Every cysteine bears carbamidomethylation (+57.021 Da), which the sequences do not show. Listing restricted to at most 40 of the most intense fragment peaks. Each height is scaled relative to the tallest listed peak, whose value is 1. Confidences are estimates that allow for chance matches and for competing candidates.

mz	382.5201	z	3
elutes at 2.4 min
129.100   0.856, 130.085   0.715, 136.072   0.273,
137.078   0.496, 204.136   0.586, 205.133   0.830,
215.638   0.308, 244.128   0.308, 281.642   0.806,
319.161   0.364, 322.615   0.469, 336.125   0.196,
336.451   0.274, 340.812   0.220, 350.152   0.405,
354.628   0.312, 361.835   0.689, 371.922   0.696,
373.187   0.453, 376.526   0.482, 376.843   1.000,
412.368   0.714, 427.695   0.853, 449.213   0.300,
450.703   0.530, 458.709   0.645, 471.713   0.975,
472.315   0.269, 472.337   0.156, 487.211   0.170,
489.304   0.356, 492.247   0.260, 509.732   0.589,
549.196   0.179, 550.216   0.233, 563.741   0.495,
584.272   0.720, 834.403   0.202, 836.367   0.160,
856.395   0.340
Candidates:
1. YKYEDKDGK, probability 0.98
Formula: C51H76N12O18
Theoretical neutral mass: 1144.5401 Da
Mass error: -1.4 ppm
Intensity explained: 34%
Bond coverage: 5 of 8
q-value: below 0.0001
Observed mass: 1144.538 Da
Order not fixed by the main ion series: Y1-K2, Y3-E4, G8-K9
Peaks accounted for: y1-NH3+ = 130.09, y2+ = 204.14, y5++ = 281.64, y3+ = 319.16, b5++ = 350.15, precursor-NH3+++ = 376.84, y7++ = 427.70, b7++ = 471.71, b4+ = 584.27

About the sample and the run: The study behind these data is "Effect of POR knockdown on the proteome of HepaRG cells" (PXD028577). The sample was obtained from Homo sapiens. Recorded for this sample: strain: HepaRG; material: differentiated HepaRG cells; genotype: vector control. For digestion, trypsin was used. The spectra were recorded on 6550 iFunnel Q-TOF LC/MS.